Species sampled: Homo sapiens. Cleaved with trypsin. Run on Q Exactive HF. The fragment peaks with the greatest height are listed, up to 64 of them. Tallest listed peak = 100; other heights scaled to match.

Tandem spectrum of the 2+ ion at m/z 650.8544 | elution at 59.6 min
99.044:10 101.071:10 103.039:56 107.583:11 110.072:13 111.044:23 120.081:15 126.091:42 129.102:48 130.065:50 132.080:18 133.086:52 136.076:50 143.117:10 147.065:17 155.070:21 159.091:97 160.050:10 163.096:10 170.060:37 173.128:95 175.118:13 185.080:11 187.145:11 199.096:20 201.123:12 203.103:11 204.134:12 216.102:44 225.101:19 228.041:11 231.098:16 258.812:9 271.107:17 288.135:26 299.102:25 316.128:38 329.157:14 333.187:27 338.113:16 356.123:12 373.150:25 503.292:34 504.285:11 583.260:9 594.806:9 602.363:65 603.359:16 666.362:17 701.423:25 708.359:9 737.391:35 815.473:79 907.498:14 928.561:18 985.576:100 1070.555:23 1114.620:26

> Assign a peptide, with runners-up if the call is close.
WEGLNVVK(ac)TGR
Assignment confidence: 99%
Alternative assignments: nothing close

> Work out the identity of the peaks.
126.09 immonium K(ac)-NH3 | 143.12 immonium K(ac) | 159.09 immonium W | 175.12 y1+ | 288.14 a2+ | 316.13 b2+ | 333.19 y3+ | 373.15 b3+ | 503.29 y4+ | 602.36 y5+ | 701.42 y6+ | 815.47 y7+ | 928.56 y8+ | 985.58 y9+ | 1114.62 y10+

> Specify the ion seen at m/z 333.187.
Ion: y3+. m/z: 333.187. Corresponds to the last 3 residues (TGR), charge 1+.

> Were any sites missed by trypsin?
None.

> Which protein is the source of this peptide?
Putative nucleoside diphosphate kinase (NME2P1, O60361), residues 63 to 73 (shared; other genes: 2).

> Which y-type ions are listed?
y1, y3, y4, y5, y6, y7, y8, y9 and y10.